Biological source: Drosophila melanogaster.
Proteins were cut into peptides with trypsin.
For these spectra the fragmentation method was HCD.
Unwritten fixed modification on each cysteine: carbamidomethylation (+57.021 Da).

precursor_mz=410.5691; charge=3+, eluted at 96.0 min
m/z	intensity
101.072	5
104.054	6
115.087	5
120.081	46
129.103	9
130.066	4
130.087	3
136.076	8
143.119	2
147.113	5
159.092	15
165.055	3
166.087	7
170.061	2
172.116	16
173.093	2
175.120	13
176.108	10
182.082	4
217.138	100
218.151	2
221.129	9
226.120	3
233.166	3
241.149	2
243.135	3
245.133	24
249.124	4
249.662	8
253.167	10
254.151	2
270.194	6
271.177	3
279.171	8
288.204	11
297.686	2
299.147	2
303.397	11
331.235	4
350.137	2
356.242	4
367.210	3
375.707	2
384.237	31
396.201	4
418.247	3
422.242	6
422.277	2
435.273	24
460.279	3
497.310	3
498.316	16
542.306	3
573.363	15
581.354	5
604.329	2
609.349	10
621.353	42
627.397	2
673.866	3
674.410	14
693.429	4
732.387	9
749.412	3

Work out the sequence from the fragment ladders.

In neutral form, the 3+ precursor at m/z 410.5691 has a mass of 1228.685 Da.

Beginning at water plus a proton (19.018), read the y ions from the C-terminus:
y1 175.120: +156.102 = R
y2 288.204: +113.084 = L/I
y3 435.273: +147.069 = F
y4 621.353: +186.080 = W
y5 749.412: +128.059 = Q
Taking the last y ion from MH+ leaves 480.28 = a gap (residues unknown)

b ladder as read from the N-terminus, with a proton (1.007) as the base:
b2 270.194: +269.187 = tentatively L/I + R, order unknown
b3 384.237: +114.043 = N
b5 609.349: +225.112 = tentatively P + Q, order unknown

b 384.237 plus y 749.412 differs from the neutral mass plus two protons by 97.05 = P

That gives {269.187}NPQWFLR; these steps do not settle the rest. L = Leu or Ile.

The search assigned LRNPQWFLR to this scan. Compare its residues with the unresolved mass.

269.187 = LR (calculated 269.185)
The whole peptide comes to 1228.683 Da, against 1228.685 measured.

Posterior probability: 99%
Peak annotations: 101.07 Imm-Q, 120.08 Imm-F, 159.09 Imm-W, 175.12 y1, 241.15 b4^2, 253.17 b2-NH3, 270.19 b2, 271.18 y2-NH3, 288.20 y2, 356.24 a3, 367.21 b3-NH3, 384.24 b3, 418.25 y3-NH3, 435.27 y3, 581.35 a5, 604.33 y4-NH3, 609.35 b5, 621.35 y4, 732.39 y5-NH3, 749.41 y5